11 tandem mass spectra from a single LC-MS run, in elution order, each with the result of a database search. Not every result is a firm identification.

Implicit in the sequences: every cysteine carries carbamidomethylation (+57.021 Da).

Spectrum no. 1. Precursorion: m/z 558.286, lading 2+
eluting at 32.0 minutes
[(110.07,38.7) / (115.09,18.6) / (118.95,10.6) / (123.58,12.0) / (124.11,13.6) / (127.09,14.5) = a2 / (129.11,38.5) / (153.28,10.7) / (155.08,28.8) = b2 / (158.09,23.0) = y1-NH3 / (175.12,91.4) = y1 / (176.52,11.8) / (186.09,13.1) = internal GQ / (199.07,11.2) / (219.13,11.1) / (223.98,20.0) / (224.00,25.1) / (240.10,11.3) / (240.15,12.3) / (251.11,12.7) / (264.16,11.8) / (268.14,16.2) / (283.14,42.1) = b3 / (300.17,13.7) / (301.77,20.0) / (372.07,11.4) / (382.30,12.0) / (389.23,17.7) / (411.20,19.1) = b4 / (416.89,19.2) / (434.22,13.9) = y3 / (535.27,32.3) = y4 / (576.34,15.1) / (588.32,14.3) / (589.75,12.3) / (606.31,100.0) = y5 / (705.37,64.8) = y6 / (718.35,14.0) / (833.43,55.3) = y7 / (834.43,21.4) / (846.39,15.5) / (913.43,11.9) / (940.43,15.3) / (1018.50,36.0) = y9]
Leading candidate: PGQQVATCVR 0.99

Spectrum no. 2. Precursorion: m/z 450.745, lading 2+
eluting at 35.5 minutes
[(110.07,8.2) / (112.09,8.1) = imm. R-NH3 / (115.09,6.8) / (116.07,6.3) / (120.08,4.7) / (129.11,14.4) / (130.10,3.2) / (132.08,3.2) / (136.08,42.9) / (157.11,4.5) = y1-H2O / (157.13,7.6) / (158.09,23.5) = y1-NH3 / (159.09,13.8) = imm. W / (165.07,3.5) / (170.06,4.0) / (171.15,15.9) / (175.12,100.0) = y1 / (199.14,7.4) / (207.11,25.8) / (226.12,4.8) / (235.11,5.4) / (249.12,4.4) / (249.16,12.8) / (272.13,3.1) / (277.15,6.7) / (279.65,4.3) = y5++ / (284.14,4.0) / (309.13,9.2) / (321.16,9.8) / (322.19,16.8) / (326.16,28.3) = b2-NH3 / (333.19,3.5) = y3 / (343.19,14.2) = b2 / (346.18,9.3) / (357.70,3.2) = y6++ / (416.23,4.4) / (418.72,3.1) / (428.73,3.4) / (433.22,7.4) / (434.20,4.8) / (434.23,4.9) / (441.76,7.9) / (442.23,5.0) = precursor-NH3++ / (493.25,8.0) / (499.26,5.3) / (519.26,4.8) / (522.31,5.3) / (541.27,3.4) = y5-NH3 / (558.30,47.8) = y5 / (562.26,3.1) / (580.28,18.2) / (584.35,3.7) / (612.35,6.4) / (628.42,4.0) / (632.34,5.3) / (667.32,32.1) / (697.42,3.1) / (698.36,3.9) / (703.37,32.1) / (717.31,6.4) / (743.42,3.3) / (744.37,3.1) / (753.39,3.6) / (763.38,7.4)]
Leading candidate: WRPQGTR 0.90

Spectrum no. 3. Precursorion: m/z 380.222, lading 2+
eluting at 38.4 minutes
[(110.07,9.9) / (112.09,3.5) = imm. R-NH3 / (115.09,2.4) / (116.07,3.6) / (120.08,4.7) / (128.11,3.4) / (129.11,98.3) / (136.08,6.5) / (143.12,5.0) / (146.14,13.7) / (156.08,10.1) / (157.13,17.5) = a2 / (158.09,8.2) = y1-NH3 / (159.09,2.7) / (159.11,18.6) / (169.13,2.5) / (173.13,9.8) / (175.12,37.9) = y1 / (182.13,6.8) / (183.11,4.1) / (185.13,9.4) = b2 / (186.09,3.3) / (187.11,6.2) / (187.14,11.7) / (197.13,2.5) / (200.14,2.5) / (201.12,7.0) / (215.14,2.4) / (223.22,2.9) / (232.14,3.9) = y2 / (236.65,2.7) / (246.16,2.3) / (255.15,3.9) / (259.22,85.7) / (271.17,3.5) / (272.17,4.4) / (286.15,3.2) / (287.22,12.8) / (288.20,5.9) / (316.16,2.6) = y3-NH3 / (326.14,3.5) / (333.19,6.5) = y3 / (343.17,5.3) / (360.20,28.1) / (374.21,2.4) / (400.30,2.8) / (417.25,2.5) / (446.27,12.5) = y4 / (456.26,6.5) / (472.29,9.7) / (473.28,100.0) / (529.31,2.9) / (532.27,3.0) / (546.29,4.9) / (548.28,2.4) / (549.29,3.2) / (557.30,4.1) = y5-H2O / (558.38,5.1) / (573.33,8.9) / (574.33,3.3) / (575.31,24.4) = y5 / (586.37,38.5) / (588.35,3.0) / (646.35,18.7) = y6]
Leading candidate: LAELTGR 0.85

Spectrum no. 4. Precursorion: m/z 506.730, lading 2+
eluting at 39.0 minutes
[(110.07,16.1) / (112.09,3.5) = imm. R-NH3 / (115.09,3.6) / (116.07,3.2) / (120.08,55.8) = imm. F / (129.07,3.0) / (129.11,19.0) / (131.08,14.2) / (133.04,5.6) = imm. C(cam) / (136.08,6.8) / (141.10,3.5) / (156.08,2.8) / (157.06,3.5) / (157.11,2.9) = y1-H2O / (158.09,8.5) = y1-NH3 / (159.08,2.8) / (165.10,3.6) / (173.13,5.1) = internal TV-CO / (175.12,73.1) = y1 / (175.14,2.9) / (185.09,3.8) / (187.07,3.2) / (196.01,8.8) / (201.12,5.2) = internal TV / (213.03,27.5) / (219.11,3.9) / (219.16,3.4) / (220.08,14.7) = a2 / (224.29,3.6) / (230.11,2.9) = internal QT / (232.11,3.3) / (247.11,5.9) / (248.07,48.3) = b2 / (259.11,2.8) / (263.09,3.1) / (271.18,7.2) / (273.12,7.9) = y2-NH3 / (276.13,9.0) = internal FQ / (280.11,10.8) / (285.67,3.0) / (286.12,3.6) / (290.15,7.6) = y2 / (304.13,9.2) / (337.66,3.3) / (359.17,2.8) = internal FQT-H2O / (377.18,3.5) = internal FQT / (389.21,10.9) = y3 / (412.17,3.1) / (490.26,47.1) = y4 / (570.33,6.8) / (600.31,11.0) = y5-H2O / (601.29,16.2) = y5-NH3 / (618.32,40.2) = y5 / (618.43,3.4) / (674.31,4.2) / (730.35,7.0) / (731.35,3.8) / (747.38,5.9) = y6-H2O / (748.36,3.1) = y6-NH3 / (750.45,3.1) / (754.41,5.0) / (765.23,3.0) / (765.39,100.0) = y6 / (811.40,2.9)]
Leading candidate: SCFQTVDR 0.99

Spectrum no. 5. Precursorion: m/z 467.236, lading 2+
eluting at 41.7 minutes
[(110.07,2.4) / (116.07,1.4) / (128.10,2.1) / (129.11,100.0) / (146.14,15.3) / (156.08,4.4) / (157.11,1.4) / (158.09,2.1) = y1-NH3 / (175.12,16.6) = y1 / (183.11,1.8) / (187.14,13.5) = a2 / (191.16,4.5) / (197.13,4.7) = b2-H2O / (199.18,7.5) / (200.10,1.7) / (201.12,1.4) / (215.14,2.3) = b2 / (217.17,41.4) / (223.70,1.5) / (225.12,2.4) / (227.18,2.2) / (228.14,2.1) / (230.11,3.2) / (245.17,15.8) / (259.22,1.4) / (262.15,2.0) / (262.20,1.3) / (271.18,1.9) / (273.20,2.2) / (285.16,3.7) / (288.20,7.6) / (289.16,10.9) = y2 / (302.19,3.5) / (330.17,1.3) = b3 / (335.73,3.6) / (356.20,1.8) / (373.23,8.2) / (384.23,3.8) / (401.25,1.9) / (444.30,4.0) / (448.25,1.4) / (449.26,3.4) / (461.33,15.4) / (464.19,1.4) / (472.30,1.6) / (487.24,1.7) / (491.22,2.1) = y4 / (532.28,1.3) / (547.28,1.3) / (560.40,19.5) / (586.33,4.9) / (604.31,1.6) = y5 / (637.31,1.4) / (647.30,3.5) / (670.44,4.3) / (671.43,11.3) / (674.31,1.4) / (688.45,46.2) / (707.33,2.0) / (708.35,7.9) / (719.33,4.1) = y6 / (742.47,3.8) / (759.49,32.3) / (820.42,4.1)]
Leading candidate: TLDISN(+0.98)NR 0.60; else TLDISNN(+0.98)R 0.10
Same sequence; the site is what is uncertain.

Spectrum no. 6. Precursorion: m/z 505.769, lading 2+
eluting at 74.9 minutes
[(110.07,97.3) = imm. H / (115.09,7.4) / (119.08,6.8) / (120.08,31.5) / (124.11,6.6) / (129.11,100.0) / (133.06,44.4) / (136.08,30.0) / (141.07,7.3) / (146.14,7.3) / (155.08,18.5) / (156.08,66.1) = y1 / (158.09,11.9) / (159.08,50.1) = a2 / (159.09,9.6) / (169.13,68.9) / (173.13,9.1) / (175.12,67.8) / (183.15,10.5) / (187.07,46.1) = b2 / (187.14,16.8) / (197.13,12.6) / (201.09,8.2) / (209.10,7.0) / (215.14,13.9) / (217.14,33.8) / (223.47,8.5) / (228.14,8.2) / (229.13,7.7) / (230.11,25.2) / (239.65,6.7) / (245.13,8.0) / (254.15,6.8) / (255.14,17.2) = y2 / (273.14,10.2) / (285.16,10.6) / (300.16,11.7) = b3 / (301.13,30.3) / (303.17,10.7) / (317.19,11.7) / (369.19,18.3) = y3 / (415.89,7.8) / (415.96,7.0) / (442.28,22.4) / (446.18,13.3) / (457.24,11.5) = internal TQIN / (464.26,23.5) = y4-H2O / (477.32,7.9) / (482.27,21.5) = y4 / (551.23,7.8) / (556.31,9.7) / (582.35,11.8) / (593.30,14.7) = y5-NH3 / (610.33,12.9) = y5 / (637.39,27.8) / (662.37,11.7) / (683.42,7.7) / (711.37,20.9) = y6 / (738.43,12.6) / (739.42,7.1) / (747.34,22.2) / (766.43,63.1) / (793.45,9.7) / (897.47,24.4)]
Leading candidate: DALTQINVH 0.99

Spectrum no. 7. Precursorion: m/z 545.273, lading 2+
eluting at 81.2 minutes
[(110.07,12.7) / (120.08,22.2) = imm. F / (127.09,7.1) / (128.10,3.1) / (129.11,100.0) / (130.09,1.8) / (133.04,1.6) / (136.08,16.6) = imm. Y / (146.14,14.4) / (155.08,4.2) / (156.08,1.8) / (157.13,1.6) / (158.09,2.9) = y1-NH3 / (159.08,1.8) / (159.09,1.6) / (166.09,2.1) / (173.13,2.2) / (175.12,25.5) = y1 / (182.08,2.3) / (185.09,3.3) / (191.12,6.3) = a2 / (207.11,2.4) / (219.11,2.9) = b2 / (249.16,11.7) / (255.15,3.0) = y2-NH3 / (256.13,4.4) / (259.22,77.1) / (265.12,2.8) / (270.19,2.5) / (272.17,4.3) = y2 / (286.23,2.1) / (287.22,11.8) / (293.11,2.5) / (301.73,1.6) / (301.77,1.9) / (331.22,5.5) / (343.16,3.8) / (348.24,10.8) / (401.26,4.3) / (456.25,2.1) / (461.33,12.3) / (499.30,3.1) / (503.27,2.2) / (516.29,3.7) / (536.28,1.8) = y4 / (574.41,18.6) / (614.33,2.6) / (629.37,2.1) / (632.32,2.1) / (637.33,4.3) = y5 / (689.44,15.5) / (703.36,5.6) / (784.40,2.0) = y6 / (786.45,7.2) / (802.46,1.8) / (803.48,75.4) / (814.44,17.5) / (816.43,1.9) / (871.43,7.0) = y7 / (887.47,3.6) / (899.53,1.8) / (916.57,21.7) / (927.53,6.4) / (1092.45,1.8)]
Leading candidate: FASFTYTPR 0.90

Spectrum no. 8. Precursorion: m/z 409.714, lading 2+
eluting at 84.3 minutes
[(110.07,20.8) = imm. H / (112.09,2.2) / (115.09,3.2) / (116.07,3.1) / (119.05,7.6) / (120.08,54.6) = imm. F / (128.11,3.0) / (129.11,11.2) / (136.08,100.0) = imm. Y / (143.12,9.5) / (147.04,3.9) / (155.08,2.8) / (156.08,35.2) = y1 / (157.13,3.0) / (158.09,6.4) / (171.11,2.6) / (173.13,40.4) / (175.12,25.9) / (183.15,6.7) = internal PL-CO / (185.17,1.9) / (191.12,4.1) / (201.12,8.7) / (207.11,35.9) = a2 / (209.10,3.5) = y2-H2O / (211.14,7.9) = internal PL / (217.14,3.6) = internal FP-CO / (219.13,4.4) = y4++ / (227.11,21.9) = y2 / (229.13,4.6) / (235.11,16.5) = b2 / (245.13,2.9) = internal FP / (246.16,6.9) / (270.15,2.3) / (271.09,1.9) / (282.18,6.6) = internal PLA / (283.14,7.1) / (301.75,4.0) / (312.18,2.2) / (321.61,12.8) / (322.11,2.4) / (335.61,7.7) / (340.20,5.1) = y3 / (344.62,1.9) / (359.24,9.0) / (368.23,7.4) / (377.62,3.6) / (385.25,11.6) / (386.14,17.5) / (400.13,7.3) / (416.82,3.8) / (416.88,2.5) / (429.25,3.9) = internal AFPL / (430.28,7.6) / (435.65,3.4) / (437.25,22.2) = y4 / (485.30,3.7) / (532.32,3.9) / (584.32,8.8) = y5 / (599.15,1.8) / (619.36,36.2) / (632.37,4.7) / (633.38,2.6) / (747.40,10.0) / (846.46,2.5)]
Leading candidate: YAFPLAH 0.98

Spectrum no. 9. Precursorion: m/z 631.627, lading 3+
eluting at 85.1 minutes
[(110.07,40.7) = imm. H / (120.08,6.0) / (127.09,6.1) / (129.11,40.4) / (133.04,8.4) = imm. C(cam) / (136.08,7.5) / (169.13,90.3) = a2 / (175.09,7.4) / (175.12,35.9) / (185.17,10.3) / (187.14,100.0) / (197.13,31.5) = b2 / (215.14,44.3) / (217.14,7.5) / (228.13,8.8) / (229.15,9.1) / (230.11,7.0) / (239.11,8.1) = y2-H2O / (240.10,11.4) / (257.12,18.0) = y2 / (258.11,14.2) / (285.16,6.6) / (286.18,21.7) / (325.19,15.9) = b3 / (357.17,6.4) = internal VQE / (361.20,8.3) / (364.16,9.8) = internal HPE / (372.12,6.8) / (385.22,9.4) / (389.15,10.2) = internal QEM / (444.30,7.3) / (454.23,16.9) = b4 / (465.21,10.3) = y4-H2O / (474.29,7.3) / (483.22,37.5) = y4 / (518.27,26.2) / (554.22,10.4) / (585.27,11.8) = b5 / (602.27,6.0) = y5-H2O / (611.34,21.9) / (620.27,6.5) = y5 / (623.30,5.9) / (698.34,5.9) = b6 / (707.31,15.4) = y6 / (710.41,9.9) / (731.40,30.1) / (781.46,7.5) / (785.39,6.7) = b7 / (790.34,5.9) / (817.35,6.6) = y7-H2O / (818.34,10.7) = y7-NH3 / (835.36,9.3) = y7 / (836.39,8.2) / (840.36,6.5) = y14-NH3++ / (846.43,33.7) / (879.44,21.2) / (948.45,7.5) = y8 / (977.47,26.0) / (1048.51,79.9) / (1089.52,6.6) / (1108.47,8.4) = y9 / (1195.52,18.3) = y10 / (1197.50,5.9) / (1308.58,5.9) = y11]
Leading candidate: PVQEMLSCLQSHPEHT 0.99

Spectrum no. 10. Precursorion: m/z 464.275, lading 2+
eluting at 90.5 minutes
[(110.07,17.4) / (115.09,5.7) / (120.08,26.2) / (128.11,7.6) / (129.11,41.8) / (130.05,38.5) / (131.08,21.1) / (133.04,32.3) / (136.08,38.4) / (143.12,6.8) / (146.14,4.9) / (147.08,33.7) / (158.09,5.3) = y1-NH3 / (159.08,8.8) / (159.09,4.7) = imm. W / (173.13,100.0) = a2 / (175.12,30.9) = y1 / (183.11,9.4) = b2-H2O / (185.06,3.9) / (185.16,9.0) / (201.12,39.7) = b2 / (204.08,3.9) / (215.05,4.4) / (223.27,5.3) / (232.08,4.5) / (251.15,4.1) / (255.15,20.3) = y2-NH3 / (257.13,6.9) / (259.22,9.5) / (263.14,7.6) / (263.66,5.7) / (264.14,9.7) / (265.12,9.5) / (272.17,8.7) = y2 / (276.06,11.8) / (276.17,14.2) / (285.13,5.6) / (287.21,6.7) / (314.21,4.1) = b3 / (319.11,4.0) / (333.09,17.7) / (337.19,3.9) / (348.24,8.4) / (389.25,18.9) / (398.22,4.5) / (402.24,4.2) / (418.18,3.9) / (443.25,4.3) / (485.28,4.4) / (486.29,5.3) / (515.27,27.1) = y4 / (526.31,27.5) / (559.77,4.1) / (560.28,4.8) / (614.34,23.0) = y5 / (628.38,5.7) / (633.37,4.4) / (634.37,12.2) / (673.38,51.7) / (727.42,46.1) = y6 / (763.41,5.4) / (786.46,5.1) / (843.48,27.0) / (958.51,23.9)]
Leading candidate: TVLVGWPR 0.98

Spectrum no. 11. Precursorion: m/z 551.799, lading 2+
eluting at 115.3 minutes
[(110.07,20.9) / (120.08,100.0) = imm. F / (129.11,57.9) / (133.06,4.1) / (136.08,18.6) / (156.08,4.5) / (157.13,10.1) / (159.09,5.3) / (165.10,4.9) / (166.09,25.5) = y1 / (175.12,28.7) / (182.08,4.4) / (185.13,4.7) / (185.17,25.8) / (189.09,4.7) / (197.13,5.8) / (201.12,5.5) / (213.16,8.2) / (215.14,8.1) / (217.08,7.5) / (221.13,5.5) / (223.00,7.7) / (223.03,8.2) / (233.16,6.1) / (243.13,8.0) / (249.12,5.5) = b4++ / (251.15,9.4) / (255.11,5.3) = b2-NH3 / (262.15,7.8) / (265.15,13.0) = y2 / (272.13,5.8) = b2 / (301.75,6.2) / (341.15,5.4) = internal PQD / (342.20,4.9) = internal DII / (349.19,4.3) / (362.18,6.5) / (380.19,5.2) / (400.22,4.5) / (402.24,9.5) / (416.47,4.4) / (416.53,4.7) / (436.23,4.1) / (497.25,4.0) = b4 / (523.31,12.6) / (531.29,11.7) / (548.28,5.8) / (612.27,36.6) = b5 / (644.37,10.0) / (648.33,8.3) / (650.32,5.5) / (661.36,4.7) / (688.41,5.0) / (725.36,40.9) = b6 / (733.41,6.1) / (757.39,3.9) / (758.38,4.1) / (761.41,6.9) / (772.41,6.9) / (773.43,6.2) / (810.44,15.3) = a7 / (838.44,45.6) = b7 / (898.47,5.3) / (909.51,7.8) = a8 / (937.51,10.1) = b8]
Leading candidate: DRPQDIIVF 0.99

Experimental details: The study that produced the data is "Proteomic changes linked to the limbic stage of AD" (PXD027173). Organism: Homo sapiens. Postmortem brain regions affected in the limbic stage of Alzheimer's disease (Braak III-IV) were compared with control brains by global proteomics, acetylation stoichiometry and phosphoproteomics. The regions are total hippocampus, CA1, entorhinal cortex and perirhinal cortex. Only 7 runs are deposited here, all from Alzheimer's disease tissue, mostly phosphoproteome runs. Experimental condition: material: brain tissue, entorhinal cortex; clinical group: Alzheimer's disease (Braak stage III-IV); extract: NAS-d3 chemical acetylation, unenriched peptides (global proteome and acetylome). The sample was digested using trypsin. Instrument: Q Exactive HF (fragmentation by HCD).